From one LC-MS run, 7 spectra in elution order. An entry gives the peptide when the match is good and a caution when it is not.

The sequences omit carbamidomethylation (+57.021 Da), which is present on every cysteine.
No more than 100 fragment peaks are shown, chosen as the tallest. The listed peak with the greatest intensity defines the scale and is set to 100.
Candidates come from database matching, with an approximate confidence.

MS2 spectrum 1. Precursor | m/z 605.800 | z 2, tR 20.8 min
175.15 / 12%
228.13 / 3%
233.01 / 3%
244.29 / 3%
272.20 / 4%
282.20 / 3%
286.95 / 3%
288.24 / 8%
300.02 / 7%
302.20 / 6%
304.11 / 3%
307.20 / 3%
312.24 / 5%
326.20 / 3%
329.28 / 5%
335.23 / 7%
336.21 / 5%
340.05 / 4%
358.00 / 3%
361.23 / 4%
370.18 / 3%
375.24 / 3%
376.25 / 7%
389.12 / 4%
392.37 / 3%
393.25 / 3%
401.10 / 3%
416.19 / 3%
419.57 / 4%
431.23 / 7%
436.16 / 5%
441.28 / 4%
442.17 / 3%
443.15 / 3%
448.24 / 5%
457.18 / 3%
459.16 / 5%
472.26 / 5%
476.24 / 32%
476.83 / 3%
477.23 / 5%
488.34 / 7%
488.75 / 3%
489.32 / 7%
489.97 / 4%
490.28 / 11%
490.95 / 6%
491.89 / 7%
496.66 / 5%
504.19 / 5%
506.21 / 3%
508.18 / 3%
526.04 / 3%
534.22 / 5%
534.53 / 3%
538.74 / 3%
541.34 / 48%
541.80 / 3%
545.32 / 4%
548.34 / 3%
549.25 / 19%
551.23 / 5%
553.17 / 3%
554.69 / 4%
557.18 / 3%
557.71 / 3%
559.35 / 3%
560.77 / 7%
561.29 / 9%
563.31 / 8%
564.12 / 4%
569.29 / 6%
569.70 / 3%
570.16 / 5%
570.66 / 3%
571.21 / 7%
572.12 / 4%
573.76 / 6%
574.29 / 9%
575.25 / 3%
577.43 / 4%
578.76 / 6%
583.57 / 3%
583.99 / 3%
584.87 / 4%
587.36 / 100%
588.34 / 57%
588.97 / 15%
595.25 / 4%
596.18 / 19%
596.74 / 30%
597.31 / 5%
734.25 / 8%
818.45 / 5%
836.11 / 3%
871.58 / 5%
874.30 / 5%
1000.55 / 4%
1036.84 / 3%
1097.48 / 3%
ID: IPEHCVVNSR
Match confidence: 90%
Calculated mass: 1209.5924 Da
Intensity explained: 14%
Bond coverage: 6 of 9
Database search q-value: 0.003
Peak labels: 175.15 [y1], 312.24 [a3], 376.25 [y3], 459.16 [b4-H2O], 549.25 [y9^2+], 574.29 [y5], 575.25 [y5 M+1], 596.74 [prec-H2O^2+], 734.25 [y6], 1000.55 [y8], 1097.48 [y9]

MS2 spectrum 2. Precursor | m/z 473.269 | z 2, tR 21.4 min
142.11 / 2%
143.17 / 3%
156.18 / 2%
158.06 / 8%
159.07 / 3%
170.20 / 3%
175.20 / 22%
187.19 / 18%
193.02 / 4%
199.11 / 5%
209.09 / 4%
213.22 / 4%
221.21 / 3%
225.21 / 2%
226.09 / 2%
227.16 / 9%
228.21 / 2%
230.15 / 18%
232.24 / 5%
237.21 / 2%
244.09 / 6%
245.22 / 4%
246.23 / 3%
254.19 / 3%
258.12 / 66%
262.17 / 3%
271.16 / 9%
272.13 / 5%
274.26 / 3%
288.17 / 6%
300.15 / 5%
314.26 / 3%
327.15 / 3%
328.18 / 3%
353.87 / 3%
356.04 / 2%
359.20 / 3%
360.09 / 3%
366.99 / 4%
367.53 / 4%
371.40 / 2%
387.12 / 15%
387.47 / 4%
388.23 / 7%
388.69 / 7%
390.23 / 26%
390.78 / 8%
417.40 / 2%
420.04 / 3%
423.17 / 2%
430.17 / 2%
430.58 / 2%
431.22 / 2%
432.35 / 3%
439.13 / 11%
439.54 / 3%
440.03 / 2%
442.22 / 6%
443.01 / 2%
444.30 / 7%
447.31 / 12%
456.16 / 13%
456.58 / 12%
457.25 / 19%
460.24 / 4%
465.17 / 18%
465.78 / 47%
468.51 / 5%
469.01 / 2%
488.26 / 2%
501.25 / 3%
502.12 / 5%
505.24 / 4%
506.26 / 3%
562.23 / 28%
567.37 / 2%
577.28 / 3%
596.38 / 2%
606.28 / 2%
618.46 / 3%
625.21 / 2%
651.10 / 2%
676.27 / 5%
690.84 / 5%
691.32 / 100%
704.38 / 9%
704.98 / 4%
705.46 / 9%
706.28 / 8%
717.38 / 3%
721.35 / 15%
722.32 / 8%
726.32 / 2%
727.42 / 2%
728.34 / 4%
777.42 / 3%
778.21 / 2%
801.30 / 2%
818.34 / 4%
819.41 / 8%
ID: unidentified

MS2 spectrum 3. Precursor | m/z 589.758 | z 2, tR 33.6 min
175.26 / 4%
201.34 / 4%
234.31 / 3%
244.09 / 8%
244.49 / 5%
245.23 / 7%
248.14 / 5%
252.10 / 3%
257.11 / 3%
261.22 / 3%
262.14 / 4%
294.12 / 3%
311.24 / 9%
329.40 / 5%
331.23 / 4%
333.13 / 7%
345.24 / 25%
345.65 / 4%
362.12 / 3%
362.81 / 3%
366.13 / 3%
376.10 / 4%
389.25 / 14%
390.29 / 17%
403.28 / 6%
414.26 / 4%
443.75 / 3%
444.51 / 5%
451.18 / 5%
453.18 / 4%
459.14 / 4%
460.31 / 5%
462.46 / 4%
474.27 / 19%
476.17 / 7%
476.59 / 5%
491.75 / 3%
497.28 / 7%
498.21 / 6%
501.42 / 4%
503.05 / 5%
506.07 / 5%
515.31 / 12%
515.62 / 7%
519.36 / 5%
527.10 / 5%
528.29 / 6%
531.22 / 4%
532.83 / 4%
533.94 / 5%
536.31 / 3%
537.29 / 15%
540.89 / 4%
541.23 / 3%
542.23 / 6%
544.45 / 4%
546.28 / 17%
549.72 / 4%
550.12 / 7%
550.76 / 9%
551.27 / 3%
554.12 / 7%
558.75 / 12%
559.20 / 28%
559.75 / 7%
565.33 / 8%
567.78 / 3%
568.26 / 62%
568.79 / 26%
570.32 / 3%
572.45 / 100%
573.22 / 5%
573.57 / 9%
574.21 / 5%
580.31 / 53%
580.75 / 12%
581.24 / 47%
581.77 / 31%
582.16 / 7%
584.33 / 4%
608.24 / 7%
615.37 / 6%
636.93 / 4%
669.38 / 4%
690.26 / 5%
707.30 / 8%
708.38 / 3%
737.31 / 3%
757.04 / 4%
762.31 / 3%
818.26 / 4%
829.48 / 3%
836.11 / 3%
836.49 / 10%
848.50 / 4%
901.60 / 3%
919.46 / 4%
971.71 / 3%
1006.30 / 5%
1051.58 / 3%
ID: not identified

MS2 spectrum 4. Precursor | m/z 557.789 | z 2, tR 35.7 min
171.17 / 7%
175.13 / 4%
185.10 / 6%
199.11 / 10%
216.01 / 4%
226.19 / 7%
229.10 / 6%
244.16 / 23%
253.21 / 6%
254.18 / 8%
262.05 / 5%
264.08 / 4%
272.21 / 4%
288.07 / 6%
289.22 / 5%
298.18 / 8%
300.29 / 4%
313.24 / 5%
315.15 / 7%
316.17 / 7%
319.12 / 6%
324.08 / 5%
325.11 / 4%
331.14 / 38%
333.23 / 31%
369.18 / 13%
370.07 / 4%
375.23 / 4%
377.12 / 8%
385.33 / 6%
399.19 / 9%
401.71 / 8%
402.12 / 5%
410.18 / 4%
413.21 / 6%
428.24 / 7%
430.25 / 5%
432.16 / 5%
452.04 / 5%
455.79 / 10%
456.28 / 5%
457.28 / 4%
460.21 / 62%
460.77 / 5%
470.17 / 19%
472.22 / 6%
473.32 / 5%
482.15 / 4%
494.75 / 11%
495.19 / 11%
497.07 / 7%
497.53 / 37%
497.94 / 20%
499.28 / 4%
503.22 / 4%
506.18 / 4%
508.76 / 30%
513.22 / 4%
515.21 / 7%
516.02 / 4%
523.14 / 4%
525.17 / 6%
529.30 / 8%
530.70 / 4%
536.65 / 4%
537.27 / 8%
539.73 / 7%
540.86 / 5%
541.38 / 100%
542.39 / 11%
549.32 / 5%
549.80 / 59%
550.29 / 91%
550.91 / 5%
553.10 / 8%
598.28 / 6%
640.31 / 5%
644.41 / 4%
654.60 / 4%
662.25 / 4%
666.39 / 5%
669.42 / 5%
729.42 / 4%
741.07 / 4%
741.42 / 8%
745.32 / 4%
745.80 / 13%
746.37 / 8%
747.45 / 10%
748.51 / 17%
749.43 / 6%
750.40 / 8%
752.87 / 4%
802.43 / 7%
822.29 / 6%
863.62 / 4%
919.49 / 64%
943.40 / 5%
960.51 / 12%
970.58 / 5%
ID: unknown

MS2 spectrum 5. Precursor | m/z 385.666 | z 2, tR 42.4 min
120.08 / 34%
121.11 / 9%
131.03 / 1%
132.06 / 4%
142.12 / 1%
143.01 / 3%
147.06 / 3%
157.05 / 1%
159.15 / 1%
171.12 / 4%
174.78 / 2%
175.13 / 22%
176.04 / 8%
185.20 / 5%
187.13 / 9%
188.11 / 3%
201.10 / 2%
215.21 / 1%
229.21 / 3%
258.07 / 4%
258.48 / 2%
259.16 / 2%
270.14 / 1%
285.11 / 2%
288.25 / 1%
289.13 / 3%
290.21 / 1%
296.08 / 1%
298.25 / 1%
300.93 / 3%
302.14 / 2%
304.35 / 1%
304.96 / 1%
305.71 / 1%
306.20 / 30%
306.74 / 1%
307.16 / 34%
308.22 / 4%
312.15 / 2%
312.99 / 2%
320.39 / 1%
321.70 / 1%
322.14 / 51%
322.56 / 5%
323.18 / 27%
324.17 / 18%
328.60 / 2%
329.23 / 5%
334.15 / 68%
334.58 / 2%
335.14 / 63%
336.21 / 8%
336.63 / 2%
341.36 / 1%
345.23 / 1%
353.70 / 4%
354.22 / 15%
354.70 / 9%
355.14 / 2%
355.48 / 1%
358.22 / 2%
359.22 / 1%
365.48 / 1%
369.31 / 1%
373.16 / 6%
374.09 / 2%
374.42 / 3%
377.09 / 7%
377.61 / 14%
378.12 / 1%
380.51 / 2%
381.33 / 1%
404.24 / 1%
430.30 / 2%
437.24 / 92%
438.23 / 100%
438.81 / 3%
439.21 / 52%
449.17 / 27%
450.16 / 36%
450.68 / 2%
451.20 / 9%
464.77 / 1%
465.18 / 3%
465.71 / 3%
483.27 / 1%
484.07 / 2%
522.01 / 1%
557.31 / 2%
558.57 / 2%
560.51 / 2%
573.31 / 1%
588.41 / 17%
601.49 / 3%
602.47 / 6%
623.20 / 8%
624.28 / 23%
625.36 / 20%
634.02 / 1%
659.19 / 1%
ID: unknown

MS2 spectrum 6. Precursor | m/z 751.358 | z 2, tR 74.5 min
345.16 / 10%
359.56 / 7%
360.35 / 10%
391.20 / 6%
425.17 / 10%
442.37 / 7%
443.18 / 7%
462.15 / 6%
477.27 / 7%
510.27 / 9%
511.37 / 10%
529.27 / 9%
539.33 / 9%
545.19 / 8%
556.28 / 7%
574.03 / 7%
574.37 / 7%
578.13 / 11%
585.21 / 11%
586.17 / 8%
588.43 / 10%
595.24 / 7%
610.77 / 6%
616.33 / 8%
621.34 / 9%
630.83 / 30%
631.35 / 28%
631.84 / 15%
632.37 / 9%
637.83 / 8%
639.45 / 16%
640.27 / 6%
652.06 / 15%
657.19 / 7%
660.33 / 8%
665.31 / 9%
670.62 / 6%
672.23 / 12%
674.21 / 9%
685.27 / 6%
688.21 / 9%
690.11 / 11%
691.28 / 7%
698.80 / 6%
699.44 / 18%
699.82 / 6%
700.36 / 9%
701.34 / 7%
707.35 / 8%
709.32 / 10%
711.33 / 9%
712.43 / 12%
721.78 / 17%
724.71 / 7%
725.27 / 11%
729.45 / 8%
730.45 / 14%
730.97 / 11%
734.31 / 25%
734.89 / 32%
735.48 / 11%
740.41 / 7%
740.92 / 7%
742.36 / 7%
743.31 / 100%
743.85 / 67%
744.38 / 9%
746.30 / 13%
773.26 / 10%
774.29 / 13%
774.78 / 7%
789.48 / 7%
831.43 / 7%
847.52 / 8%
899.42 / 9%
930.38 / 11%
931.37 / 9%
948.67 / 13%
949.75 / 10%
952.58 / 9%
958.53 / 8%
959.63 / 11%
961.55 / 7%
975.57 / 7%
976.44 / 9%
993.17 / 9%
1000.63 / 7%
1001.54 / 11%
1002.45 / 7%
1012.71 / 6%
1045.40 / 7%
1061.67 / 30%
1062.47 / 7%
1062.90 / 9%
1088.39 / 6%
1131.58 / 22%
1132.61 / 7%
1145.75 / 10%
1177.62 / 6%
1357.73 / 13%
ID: no confident match

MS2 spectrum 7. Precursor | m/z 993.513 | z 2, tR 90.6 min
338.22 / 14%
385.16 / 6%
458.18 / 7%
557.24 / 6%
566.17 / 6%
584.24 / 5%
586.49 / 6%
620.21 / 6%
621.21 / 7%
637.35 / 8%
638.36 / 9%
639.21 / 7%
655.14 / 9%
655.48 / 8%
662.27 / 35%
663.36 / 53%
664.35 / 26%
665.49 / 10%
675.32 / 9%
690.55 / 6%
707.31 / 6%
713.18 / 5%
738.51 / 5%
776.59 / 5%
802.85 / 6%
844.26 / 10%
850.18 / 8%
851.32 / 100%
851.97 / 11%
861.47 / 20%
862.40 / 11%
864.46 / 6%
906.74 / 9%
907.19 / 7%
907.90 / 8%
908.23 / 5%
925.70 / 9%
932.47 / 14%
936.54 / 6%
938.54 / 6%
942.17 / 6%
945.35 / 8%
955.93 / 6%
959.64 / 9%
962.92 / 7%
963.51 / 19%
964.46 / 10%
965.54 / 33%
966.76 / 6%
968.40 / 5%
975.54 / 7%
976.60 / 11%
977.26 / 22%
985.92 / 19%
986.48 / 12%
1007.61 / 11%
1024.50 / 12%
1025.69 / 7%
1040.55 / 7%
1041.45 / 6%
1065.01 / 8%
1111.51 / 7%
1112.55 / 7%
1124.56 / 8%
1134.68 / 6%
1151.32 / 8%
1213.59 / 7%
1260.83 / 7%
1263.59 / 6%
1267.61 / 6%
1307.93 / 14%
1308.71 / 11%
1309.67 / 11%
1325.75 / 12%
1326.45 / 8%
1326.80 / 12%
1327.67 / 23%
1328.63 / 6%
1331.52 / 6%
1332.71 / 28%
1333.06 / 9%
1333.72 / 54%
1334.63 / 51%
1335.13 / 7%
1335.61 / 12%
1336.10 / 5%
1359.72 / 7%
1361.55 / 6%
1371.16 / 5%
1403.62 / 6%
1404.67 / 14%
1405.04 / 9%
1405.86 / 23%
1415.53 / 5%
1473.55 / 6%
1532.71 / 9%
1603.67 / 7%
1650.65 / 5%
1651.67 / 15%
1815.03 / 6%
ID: unassigned

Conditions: Sample species: Prymnesium parvum. Sample conditions: strain: 12B1; material: lyophilized cell pellet; extract: tryptic peptides (urea/SDS lysate). Cleaved with trypsin. Data were collected with CID fragmentation on Orbitrap Fusion. Expect fragment mass errors of up to 0.5 m/z.